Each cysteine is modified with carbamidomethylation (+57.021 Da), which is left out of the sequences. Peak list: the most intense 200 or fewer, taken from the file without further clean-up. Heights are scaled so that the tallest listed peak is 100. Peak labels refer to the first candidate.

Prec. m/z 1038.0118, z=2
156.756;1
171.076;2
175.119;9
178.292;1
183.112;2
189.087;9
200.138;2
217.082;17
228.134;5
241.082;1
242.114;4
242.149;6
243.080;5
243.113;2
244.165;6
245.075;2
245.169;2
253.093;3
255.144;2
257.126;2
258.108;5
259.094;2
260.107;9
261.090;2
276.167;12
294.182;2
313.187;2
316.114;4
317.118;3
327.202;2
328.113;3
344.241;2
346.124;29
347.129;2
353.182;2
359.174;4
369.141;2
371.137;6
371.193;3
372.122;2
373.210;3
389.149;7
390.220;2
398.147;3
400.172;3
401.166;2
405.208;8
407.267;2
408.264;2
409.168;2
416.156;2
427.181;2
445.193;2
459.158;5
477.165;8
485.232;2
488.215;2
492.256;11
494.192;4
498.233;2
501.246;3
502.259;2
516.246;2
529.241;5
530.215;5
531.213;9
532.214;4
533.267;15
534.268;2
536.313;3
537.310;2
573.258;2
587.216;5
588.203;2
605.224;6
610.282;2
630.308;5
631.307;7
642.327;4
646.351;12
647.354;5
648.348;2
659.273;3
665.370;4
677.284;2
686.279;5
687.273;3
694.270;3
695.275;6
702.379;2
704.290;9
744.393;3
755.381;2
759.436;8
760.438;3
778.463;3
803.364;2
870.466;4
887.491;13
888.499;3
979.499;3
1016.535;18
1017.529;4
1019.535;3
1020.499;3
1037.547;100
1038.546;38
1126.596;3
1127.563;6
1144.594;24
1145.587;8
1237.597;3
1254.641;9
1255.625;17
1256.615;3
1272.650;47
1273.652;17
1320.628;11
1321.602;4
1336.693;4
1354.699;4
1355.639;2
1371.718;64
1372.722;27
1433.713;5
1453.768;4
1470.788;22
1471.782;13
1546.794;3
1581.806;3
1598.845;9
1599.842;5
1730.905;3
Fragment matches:
m/z 175.12: y1
m/z 276.17: y2
m/z 405.21: y3
m/z 533.27: y4
m/z 646.35: y5
m/z 759.44: y6
m/z 887.49: y7
m/z 1016.54: y8
m/z 1144.59: y9
m/z 1272.65: y10
m/z 1371.72: y11
m/z 1470.79: y12
m/z 1598.85: y13
m/z 217.08: b2
m/z 346.12: b3
m/z 477.17: b4
m/z 605.22: b5
m/z 704.29: b6
m/z 803.36: b7
m/z 870.47: y7-NH3
m/z 1127.56: y9-NH3
m/z 1254.64: y10-H2O
m/z 1255.63: y10-NH3
m/z 1354.70: y11-NH3
m/z 1453.77: y12-NH3
m/z 1581.81: y13-NH3
m/z 328.11: b3-H2O
m/z 459.16: b4-H2O
m/z 587.22: b5-H2O
m/z 686.28: b6-H2O
m/z 189.09: a2
m/z 200.14: internal QV-CO
m/z 228.13: internal QV
m/z 241.08: internal EE-H2O
m/z 242.15: internal QL
m/z 243.08: internal EM-H2O
m/z 257.13: internal QQ
m/z 258.11: internal QE
m/z 259.09: internal EE
m/z 260.11: internal MQ
m/z 261.09: internal EM
m/z 327.20: internal QVV
m/z 353.18: internal EQL-H2O
m/z 359.17: internal MQV
m/z 371.14: internal EMQ-H2O
m/z 371.19: internal EQL
m/z 389.15: internal EMQ
m/z 485.23: internal VQQE
m/z 488.22: internal EMQV
m/z 347.13: b3 M+1
m/z 534.27: y4 M+1
m/z 647.35: y5 M+1
m/z 760.44: y6 M+1
m/z 888.50: y7 M+1
m/z 1273.65: y10 M+1
m/z 1372.72: y11 M+1
m/z 1471.78: y12 M+1
m/z 1599.84: y13 M+1
Proposed sequence: SEEMQVVQQEQLLQETR, very strong, 99%
Chemical formula: C85H143N25O33S; Theoretical neutral mass: 2074.0001 Da; Error: +4.3 ppm; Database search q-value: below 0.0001; Source protein: Plectin (PLEC, A0A6J2E8Z3); Residues: 2629-2645; Species: Zalophus californianus; Neutral mass: 2074.009 Da; Residues whose order the peaks leave open: S1-E2

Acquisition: The sample material stems from Zalophus californianus. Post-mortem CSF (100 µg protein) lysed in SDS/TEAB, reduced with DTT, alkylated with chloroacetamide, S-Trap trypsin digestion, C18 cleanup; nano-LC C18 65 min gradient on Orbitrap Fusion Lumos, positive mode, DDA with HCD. Sample conditions: material: cerebrospinal fluid; setting: stranded animals in rehabilitation, collected post-mortem. The digesting enzyme was trypsin. Tandem mass spectra were obtained on Orbitrap Fusion Lumos.